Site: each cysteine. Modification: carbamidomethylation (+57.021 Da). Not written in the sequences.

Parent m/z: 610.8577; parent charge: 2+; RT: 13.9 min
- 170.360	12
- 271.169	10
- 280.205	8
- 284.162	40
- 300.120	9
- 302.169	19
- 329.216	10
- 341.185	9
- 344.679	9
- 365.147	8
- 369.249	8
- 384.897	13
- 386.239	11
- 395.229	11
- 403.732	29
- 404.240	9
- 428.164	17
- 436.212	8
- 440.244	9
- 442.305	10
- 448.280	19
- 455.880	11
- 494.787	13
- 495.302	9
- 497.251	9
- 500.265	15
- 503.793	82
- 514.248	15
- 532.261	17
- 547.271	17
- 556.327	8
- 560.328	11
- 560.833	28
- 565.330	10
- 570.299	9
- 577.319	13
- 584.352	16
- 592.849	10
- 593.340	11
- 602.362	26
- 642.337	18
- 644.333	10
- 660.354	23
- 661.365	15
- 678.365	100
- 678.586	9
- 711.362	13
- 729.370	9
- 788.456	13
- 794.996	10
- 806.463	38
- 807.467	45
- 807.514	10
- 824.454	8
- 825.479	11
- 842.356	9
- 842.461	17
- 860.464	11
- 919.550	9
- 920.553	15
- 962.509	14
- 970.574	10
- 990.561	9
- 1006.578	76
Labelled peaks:
  448.280 y4+
  577.319 y5+ +E
  678.365 y6+ +T
  806.463 y7+ +K
  403.732 y7++
  919.550 y8+ +I
  1006.578 y9+ +S
  503.793 y9++
  560.328 y10++ +L
  302.169 b3+ +TLS
  860.464 b8+
  660.354 y6-H2O+
  788.456 y7-H2O+
  494.787 y9-H2O++
  284.162 b3-H2O+
  842.461 b8-H2O+
  329.216 int(SIK)
  442.305 int(LSIK)
Candidate: TLSIKTESTLK
Posterior probability: 99%
Runners-up: none close
Formula: C53H97N13O19 | Calculated mass: 1219.7024 Da | Precursor mass error: -1.2 ppm | Bond coverage: 8 of 10 | Measured neutral mass: 1219.701 Da | Order taken from the database: T9-K11

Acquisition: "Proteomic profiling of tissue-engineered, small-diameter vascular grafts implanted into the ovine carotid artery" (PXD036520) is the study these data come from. The sample was obtained from Ovis aries. Proteins were subjected to digestion with trypsin. Which instrument? timsTOF Pro.